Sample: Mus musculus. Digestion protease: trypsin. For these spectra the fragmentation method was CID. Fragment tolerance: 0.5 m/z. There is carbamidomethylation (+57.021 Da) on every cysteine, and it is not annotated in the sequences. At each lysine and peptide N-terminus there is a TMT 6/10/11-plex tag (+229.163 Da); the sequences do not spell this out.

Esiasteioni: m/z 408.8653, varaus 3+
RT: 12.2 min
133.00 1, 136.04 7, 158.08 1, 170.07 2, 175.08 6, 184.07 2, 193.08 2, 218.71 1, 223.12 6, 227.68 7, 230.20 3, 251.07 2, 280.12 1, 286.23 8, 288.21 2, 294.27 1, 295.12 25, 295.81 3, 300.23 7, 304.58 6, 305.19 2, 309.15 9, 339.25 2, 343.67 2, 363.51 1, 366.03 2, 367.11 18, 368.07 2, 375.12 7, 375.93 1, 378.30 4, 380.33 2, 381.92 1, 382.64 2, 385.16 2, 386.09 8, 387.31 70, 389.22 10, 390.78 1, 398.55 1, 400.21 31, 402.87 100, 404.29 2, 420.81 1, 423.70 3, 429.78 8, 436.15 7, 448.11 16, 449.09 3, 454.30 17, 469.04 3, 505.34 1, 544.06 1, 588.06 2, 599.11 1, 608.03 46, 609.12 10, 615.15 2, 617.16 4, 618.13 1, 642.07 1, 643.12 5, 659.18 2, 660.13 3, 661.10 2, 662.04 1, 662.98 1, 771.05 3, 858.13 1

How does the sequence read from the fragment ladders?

The 3+ precursor ion, m/z 408.8653, has neutral mass 1223.574 Da.

Start at 19.018 (water plus a proton) and follow the y series from the C-terminus:
y1 175.08: +156.06 = R
y2 288.21: +113.13 = L/I
y3 448.11: +159.90 = C(+57.02)
y4 608.03: +159.92 = C(+57.02)
From the last y ion up to MH+: 616.55 = residues not identified by this step

Stepping through the b ions from the N-terminus, beginning from a proton (1.007):
b1 367.11: +366.10 = H with the terminal +229.16
b2 454.30: +87.19 = S
b3 617.16: +162.86 = Y

The peptide in the match is HSYCCIR, at 1223.574 Da by calculation. The steps do not tell L from I, so the letters chosen there are not shown by the ladders.

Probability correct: 0.99
Assignments: {"402.87": "precursor-H2O+++", "608.03": "y4", "367.11": "b1", "454.30": "b2", "448.11": "y3", "389.22": "b4++", "609.12": "y4 M+1", "309.15": "b3++", "429.78": "y6++", "386.09": "y5++", "136.04": "imm(Y)", "436.15": "b2-H2O", "227.68": "b2++", "304.58": "y4++", "175.08": "y1", "617.16": "b3", "449.09": "y3 M+1", "469.04": "b5++", "288.21": "y2", "339.25": "a1", "368.07": "b1 M+1", "618.13": "b3 M+1"}